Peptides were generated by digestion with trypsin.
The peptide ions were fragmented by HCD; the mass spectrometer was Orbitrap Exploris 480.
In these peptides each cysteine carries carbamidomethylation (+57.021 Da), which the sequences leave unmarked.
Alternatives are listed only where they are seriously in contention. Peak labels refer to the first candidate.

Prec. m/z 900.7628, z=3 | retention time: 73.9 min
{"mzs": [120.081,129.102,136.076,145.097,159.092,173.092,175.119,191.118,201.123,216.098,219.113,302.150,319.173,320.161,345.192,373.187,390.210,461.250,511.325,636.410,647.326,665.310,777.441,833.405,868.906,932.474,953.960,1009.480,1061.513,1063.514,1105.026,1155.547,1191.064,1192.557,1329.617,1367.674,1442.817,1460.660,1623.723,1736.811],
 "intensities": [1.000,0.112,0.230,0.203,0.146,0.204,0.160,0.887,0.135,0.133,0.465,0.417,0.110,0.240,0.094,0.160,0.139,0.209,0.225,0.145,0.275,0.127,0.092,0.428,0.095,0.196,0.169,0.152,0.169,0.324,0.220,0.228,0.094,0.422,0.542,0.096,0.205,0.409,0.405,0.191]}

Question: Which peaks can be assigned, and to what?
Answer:
* 120.08 = immonium F
* 191.12 = a2
* 1329.62 = y11
* 219.11 = b2
* 833.41 = y7
* 1192.56 = y10
* 302.15 = b3-H2O
* 1460.66 = y12
* 1623.72 = y13
* 1063.51 = y9
* 647.33 = y6
* 320.16 = b3
* 136.08 = immonium Y
* 1155.55 = y20++
* 1105.03 = y19++
* 461.25 = y5
* 173.09 = internal TA
* 145.10 = internal TA-CO
* 932.47 = y8
* 1736.81 = y14
* 1061.51 = y18++
* 953.96 = y16++
* 175.12 = y1
* 373.19 = b4-H2O
* 1009.48 = y17-NH3++
* 159.09 = immonium W
* 390.21 = y4
* 216.10 = internal SQ
* 665.31 = y11++
* 319.17 = y3
* 868.91 = y14++
* 1191.06 = y21++

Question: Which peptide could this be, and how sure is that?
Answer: AFTATSSQGLLYMHEMVWWAAGSR
Match confidence: almost certain, 99%

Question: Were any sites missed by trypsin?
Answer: No.

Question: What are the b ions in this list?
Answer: b2 and b3.

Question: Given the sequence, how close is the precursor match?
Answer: The m/z should be 900.7614 in theory, so the error is +1.5 ppm.